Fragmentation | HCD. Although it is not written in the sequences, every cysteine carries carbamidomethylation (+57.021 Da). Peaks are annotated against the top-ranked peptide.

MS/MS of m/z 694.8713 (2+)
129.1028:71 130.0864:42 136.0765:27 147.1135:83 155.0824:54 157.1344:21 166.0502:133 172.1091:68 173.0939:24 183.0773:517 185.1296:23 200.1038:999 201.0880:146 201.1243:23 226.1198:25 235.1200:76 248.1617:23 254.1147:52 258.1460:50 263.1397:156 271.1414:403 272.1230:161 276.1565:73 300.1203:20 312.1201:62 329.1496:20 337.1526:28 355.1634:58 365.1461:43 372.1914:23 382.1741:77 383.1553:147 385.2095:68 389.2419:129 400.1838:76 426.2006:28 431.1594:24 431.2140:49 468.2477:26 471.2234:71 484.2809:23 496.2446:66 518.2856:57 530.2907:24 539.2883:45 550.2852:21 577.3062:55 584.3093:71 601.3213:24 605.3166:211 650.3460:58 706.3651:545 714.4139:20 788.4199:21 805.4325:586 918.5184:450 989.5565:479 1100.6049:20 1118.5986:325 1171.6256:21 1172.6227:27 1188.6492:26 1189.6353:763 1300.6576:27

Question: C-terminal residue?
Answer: K, lysine.

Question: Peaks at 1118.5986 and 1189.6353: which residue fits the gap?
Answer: Spacing 71.0367 -> alanine (A), residue mass 71.0371.

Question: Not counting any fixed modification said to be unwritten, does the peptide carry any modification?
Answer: Yes, namely deamidation on Q4.

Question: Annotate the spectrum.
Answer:
y1	147.1135
y2	276.1565
y3	389.2419
y4	518.2856
y5	605.3166
y6	706.3651
y7	805.4325
y8	918.5184
y9	989.5565
y10	1118.5986
y11	1189.6353
b2	200.1038
b3	271.1414
b4	400.1838
b5	471.2234
b6	584.3093
y1-H2O	129.1028
y1-NH3	130.0864
y2-H2O	258.1460
y11-H2O	1171.6256
y12-NH3	1300.6576
y12-H2O 2+	650.3460
b2-NH3	183.0773
b3-NH3	254.1147
b4-H2O	382.1741
b4-NH3	383.1553
a2	172.1091
a4	372.1914
internal AL-CO	157.1344
internal AQ(+0.98)-CO	173.0939
internal AL	185.1296
internal AQ(+0.98)	201.0880
internal VT	201.1243
internal AQ(+0.98)A	272.1230
internal QAQ(+0.98)	329.1496
internal AQ(+0.98)AL	385.2095
internal TSEL	431.2140
y11-H2O isotope	1172.6227

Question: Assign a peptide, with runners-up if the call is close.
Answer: AQAQ(+0.98)ALVTSELEK (0.99)

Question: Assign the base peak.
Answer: For m/z 200.1038, the assignment is b2: the first 2 residues (AQ), charge 1+.